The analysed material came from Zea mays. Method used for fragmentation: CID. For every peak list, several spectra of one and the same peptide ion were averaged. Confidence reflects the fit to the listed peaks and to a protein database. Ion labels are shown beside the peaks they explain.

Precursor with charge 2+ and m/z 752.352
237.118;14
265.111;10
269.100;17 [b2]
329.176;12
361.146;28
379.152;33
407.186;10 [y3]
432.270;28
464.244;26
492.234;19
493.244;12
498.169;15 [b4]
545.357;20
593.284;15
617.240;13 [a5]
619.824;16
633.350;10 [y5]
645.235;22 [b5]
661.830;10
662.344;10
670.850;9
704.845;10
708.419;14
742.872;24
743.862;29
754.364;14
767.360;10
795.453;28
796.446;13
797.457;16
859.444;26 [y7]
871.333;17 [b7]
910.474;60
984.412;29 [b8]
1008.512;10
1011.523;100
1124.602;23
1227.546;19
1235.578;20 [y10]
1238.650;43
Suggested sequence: HMNDFPELIEMK
Posterior probability: 0.99
Modifications: none
Chemical formula: C66H102N16O20S2
Theoretical neutral mass: 1502.6898 Da
Intensity explained: 21%
Bonds covered: 6 of 11